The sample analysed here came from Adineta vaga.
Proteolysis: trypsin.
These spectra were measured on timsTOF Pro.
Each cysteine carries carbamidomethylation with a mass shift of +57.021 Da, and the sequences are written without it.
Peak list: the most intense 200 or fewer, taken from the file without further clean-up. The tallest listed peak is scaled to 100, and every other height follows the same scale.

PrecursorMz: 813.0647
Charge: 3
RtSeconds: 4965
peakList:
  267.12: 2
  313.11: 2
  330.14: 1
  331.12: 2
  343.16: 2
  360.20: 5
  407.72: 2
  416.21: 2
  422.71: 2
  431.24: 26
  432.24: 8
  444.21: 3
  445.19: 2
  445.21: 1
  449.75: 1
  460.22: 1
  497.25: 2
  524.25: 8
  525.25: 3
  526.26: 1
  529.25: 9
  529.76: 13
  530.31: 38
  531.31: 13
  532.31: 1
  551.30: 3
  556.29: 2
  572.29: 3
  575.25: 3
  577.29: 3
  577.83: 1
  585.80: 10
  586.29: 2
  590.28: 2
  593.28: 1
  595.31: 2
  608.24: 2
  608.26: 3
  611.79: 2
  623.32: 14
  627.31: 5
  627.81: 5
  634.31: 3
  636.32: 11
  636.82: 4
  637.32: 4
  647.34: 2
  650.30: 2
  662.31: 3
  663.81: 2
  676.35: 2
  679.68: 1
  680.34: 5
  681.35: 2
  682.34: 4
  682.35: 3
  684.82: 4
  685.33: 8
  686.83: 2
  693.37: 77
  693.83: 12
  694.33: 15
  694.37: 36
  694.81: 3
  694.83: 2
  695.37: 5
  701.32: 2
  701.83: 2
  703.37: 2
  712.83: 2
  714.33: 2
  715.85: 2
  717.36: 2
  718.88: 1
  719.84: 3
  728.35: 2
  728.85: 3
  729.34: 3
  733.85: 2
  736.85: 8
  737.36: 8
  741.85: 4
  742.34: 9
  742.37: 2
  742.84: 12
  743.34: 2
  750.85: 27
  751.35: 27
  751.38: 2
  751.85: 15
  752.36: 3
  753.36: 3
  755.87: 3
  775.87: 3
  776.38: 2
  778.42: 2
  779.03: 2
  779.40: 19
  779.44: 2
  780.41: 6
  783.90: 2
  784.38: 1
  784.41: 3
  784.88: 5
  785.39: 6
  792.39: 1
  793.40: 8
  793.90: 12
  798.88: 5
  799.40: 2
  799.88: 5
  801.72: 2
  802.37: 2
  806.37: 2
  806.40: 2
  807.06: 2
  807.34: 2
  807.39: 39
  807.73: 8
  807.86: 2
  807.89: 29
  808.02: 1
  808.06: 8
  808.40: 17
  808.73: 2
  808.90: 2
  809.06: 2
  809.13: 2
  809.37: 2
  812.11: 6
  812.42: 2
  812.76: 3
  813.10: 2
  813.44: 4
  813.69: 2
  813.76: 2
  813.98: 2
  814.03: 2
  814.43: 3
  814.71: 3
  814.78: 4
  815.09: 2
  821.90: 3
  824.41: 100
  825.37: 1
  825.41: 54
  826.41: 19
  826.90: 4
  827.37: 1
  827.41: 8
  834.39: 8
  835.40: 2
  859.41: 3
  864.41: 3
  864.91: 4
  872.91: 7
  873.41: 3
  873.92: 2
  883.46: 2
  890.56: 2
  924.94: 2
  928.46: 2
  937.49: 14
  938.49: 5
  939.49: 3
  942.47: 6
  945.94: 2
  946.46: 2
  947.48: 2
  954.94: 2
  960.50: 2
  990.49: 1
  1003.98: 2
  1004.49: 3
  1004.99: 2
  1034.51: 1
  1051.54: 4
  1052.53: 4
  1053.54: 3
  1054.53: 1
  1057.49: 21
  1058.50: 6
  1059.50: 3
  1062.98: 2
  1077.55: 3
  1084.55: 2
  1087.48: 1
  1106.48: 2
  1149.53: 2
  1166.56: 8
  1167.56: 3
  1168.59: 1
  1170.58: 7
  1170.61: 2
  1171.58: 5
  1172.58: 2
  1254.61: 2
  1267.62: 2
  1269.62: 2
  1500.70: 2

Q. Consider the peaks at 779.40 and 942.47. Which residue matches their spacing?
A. The residue mass of tyrosine (Y) is 163.06, which matches the gap of 163.07.

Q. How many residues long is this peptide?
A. 22 residues.

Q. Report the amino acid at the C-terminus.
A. Arginine (R).

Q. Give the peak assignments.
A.
y7: 824.41
y6: 693.37
y7 iso1: 825.41
b15²⁺: 807.39
y5: 530.31
y6 iso1: 694.37
b15²⁺ iso1: 807.89
b14²⁺: 750.85
b14²⁺ iso1: 751.35
y4: 431.24
b10: 1057.49
b8: 779.40
y7 iso2: 826.41
b15²⁺ iso2: 808.40
b14²⁺ iso2: 751.85
b13²⁺ iso1: 694.33
y8: 937.49
b6: 623.32
y5 iso1: 531.31
b13²⁺: 693.83
b14-NH3²⁺ iso1: 742.84
b12²⁺: 636.32
b11²⁺: 585.80
b10²⁺: 529.25
b14-NH3²⁺: 742.34
b5: 524.25
y4 iso1: 432.24
y7 iso3: 827.41
y10: 1166.56
b16²⁺: 872.91
b11: 1170.58
b8 iso1: 780.41
b10 iso1: 1058.50
b9: 942.47
b12-H2O²⁺: 627.31
y6 iso2: 695.37
y3: 360.20
b11 iso1: 1171.58
b15-NH3²⁺: 798.88
b12-H2O²⁺ iso1: 627.81
b7: 680.34
y8 iso1: 938.49
y12-NH3²⁺: 682.34
b12²⁺ iso1: 636.82
b16-NH3²⁺ iso1: 864.91
y9: 1051.54
y9 iso1: 1052.53
b12²⁺ iso2: 637.32
b14-H2O²⁺: 741.85
b13-H2O²⁺: 684.82
b14²⁺ iso3: 752.36
b18²⁺ iso1: 1004.49
internal-LTDN: 444.21
y10 iso1: 1167.56
b16-NH3²⁺: 864.41
y9 iso2: 1053.54
b10 iso2: 1059.50
y8 iso2: 939.49
b16²⁺ iso1: 873.41
y11²⁺: 634.31
b5 iso1: 525.25
b13²⁺ iso2: 694.83
b14-NH3²⁺ iso2: 743.34
y11: 1267.62
b17-NH3²⁺: 945.94
b18²⁺: 1003.98
internal-TDN: 331.12
y6-NH3: 676.35
b16²⁺ iso2: 873.92
b11 iso2: 1172.58
b15²⁺ iso3: 808.90
y10-NH3: 1149.53
b7 iso1: 681.35
b14: 1500.70
internal-DLTD: 445.19
b18²⁺ iso2: 1004.99
precursor-H2O³⁺: 807.06
internal-TDN-H2O: 313.11
internal-DNI: 343.16
y9 iso3: 1054.53
y9-NH3: 1034.51
b5 iso2: 526.26
y21²⁺: 1168.59
internal-LTDN iso1: 445.21
y5 iso2: 532.31

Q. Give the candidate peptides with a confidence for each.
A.
  TGDLHVGVYDLTDNIMYVANAR [99%]

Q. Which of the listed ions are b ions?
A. b5, b6, b7, b8, b9, b10, b11, b12, b13, b14, b15, b16 and b18.

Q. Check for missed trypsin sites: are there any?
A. None were missed.

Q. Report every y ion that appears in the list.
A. y3, y4, y5, y6, y7, y8, y9, y10, y11 and y21.